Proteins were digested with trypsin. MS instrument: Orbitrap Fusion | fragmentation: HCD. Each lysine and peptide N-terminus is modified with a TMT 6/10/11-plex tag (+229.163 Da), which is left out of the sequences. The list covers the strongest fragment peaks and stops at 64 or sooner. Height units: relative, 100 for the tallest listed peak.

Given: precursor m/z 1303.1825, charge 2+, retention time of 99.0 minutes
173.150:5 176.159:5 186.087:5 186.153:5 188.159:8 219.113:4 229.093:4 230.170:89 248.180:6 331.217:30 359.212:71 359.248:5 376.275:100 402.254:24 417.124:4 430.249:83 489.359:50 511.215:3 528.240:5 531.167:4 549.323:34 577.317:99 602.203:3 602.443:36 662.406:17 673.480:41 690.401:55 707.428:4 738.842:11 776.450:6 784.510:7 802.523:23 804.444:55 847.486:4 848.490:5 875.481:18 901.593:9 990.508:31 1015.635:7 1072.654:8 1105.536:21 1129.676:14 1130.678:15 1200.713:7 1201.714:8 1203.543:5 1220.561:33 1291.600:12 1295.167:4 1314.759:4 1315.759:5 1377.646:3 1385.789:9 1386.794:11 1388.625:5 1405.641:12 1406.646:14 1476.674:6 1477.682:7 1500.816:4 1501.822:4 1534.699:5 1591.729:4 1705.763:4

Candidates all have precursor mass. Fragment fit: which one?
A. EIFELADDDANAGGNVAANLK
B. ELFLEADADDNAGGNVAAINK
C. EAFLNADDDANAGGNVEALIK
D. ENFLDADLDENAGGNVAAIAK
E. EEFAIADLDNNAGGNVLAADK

EAFLNADDDANAGGNVEALIK (C).

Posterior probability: 0.99
Ion assignments:
376.275 y1
489.359 y2
602.443 y3
673.480 y4
802.523 y5
901.593 y6
1015.635 y7
1072.654 y8
1129.676 y9
1200.713 y10
1314.759 y11
1385.789 y12
1500.816 y13
359.212 b1
430.249 b2
577.317 b3
690.401 b4
804.444 b5
875.481 b6
990.508 b7
1105.536 b8
1220.561 b9
1291.600 b10
1405.641 b11
1476.674 b12
359.248 y1-NH3
784.510 y5-H2O
1203.543 b9-NH3
1388.625 b11-NH3
331.217 a1
402.254 a2
549.323 a3
662.406 a4
776.450 a5
847.486 a6
1377.646 a11
186.087 int NA
219.113 int AF
229.093 int GGN
417.124 int ADDD
230.170 intact tag
1130.678 y9 isotope
1201.714 y10 isotope
1315.759 y11 isotope
1386.794 y12 isotope
1406.646 b11 isotope
1477.682 b12 isotope
1501.822 y13 isotope